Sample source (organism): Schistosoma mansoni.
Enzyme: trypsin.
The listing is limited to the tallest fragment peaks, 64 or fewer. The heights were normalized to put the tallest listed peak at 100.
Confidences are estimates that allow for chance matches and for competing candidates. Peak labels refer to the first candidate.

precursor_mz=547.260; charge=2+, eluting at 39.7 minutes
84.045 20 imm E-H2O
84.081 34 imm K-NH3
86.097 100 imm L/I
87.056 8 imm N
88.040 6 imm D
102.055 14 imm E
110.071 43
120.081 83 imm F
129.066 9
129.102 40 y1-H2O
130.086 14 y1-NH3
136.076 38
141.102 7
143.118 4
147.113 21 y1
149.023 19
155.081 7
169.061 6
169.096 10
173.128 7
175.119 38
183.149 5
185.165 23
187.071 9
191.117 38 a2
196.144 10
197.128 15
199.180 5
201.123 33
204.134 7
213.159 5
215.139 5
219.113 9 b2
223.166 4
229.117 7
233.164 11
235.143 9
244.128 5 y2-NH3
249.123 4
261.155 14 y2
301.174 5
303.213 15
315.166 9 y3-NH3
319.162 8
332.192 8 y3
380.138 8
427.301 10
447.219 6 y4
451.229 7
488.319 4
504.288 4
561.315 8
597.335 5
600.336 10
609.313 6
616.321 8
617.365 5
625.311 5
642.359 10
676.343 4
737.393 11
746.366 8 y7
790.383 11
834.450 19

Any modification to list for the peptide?
No, there is none to report.

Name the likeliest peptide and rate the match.
AFEGELDANK (confidence 99%)

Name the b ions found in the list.
b2.

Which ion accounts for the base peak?
The ion imm L/I accounts for m/z 86.097: the immonium ion of leucine or isoleucine.